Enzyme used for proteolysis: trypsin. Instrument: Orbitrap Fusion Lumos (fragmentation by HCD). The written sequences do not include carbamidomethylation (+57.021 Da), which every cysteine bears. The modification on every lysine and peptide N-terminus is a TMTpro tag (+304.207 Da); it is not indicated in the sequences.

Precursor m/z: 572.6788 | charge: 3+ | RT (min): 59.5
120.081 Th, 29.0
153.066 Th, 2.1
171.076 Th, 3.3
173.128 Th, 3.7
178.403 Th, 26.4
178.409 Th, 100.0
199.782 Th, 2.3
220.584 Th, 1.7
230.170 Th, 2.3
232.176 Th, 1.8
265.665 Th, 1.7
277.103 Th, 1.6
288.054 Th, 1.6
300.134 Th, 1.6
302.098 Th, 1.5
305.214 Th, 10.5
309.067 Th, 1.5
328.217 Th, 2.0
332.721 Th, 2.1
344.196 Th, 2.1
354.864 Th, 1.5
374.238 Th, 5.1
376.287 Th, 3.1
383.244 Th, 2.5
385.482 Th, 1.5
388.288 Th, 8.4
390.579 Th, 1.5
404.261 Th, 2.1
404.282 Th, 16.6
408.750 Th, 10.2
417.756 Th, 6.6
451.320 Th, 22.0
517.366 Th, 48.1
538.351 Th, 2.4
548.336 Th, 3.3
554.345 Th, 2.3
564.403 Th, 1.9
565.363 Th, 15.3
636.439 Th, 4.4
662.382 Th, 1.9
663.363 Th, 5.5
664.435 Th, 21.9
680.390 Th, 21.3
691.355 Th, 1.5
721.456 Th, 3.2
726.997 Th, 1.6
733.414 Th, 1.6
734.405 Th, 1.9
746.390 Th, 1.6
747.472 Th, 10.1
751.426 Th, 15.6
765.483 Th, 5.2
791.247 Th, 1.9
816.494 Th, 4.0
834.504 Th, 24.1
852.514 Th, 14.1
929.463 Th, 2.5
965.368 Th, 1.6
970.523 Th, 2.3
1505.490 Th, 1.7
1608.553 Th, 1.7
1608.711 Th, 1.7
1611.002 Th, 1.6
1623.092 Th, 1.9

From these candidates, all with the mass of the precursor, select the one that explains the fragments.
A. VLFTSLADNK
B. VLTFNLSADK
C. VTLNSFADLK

The answer is A.

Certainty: 0.99
Explained peaks: 451.320 [y1+], 565.363 [y2+], 680.390 [y3+], 751.426 [y4+], 404.282 [b1+], 517.366 [b2+], 664.435 [b3+], 765.483 [b4+], 852.514 [b5+], 548.336 [y2-NH3+], 662.382 [y3-H2O+], 663.363 [y3-NH3+], 733.414 [y4-H2O+], 734.405 [y4-NH3+], 747.472 [b4-H2O+], 834.504 [b5-H2O+], 376.287 [a1+], 636.439 [a3+], 120.081 [imm(F)], 305.214 [intact tag]